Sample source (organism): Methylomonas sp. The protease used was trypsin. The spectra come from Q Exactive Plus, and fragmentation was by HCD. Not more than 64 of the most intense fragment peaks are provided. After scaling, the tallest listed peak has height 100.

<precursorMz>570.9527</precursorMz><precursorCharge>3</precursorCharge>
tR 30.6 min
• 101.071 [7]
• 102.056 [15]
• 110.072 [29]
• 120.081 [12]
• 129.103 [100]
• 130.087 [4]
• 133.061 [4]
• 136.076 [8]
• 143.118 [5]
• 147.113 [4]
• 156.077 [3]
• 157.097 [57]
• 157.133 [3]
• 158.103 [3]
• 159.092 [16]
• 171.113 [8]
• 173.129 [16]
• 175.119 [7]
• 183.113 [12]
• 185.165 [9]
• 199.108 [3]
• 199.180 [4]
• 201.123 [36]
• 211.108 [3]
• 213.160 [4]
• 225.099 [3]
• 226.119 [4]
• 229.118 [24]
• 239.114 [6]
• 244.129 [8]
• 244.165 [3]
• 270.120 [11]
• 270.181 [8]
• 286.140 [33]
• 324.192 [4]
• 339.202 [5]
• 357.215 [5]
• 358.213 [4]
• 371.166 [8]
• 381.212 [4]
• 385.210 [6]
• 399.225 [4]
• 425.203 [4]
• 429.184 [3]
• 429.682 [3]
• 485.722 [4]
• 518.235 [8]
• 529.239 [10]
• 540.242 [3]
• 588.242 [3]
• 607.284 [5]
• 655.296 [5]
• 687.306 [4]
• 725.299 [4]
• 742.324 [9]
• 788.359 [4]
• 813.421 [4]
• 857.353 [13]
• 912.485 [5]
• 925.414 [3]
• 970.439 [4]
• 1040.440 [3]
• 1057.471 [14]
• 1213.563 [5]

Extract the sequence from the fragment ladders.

Precursor m/z = 570.9527, charge = 3+, neutral mass = 1709.836 Da.

y ladder (C-terminus first), start = water + proton (19.018):
y1 133.061: +114.043 = N
y2 270.120: +137.059 = H
y3 371.166: +101.046 = T
y4 518.235: +147.069 = F
y5 655.296: +137.061 = H
y6 742.324: +87.028 = S
y7 857.353: +115.029 = D
y8 970.439: +113.086 = L/I
y9 1057.471: +87.032 = S
y(n) 1213.563: +156.092 = maybe R, or G + V; order not shown
Subtracting the last y ion from MH+: 497.28 = a gap of unknown composition

b series, read from the N-terminus, beginning at a proton (1.007):
b(n) 157.097: +156.090 = maybe R, or G + V; order not shown
b(n) 286.140: +129.043 = E
b(n) 385.210: +99.070 = V

b 385.210 plus y 1213.563 differs from the neutral mass plus two protons by 113.08 = L/I

Partial sequence: <156.090>EVL<156.092>SLDSHFTHN. Read L as L or I.

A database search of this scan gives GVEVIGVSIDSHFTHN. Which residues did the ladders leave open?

Gap 156.090 -> GV (156.090)
Gap 156.092 -> GV (156.090)
Total: 1709.837 Da calculated, 1709.836 Da from the precursor.

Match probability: 99%
Marked peaks: 133.061 y_1, 270.120 y_2, 371.166 y_3, 518.235 y_4, 655.296 y_5, 742.324 y_6, 857.353 y_7, 429.184 y_7++, 970.439 y_8, 485.722 y_8++, 1057.471 y_9, 529.239 y_9++, 1213.563 y_11, 607.284 y_11++, 157.097 b_2, 286.140 b_3, 385.210 b_4, 725.299 y_6-NH3, 1040.440 y_9-NH3, 129.103 a_2, 357.215 a_4, 143.118 internal IG-CO, 171.113 internal IG, 173.129 internal SI-CO, 183.113 internal SI-H2O, 185.165 internal VI-CO, 201.123 internal SI, 211.108 internal VE-H2O, 213.160 internal VI, 225.099 internal SH, 226.119 internal GVS-H2O, 229.118 internal VE, 239.114 internal TH, 244.129 internal GVS, 270.181 internal VIG, 399.225 internal EVIG, 102.056 E immonium, 110.072 H immonium, 120.081 F immonium, 158.103 b_2 iso1, 429.682 y_7++ iso1